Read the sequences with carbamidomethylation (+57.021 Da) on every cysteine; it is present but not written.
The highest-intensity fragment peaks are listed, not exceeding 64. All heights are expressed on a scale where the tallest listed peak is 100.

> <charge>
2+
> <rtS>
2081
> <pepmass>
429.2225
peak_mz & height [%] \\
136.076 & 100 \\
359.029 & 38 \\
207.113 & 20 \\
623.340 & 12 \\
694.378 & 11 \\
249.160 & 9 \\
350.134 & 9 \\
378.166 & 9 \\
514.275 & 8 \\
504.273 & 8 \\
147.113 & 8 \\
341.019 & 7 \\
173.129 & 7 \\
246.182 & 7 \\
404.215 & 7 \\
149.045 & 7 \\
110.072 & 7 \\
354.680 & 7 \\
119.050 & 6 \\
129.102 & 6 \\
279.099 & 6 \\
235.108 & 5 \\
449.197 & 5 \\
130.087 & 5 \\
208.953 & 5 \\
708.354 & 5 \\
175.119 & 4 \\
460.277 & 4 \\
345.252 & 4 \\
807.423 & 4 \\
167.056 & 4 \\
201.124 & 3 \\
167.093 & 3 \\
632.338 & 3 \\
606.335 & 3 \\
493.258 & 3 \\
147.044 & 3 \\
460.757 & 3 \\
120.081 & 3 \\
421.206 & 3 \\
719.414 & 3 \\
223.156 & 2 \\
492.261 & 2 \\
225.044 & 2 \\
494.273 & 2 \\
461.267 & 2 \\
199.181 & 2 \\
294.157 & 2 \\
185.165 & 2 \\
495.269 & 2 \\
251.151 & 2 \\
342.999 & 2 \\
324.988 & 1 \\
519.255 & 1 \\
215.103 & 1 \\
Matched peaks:
129.10	y1-H2O
130.09	y1-NH3
136.08	imm. Y
147.11	y1
207.11	a2
215.10	internal DV
235.11	b2
246.18	y2
279.10	internal YD
345.25	y3
350.13	internal AYD
378.17	internal YDV
460.28	y4
623.34	y5
694.38	y6
Possible identities:
  YAYDVVK - 99%
Modifications: none; Formula: C41H60N8O12; Calculated mass: 856.4331 Da; Error: -3.1 ppm; Protein's organism: Clostridioides difficile; Order not fixed by the main ion series: none

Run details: Biological source: Clostridioides difficile 630. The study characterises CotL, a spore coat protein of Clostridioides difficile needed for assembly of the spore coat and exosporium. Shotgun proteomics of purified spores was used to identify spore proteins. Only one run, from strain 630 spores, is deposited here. Proteins were cut into peptides with trypsin. MS2 spectra: HCD, acquired on Q Exactive HF.